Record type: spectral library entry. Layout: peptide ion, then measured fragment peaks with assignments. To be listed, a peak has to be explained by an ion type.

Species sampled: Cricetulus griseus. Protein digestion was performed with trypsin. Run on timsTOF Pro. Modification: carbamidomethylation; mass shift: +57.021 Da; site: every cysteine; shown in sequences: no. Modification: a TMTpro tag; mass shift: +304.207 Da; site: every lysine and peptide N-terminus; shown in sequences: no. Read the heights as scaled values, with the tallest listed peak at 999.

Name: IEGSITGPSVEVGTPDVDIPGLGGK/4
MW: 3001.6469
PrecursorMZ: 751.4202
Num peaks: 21
305.214 105 tag ion
341.183 110 internal GPSV
418.296 79 b1+
427.182 320 internal PDVD
451.318 77 y1+
508.340 130 y2+
547.340 93 b2+
565.360 675 y3+
604.360 94 b3+
663.397 51 a4+
673.380 79 b4-H2O+
691.391 495 b4+
735.464 275 y5+
776.479 137 a5+
786.461 67 b5-H2O+
804.474 528 b5+
832.517 999 y6+
887.519 117 b6-H2O+
905.523 396 b6+
962.545 369 b7+
1374.739 71 b11+
Confidence in the match: 0.99

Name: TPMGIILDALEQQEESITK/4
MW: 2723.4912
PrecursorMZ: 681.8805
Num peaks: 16
300.154 48 internal LDA
305.215 74 tag ion
406.263 292 b1+
451.318 257 y1+
503.316 27 b2+
552.367 606 y2+
606.358 28 a3+
634.353 190 b3+
665.448 154 y3+
691.375 999 b4+
752.484 221 y4+
804.459 901 b5+
881.522 57 y5+
917.548 324 b6+
1010.572 62 y6+
1030.627 95 b7+
Confidence in the match: 0.99

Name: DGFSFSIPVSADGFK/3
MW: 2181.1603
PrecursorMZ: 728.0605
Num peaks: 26
120.082 999 imm. F
169.135 441 internal PV-CO
187.106 44 internal VS
197.130 88 internal PV
420.244 37 b1+
451.318 199 y1+
470.222 51 internal PVSAD
477.264 96 b2+
596.337 58 a3+
598.384 99 y2+
624.328 318 b3+
655.407 291 y3+
683.366 110 a4+
693.350 233 b4-H2O+
711.362 540 b4+
770.435 182 y4+
840.423 35 b5-H2O+
841.468 139 y5+
917.464 80 a6+
927.453 644 b6-H2O+
945.463 522 b6+
1027.562 42 y7+
1030.555 72 a7+
1040.541 67 b7-H2O+
1058.546 122 b7+
1124.624 153 y8+
Confidence in the match: 0.99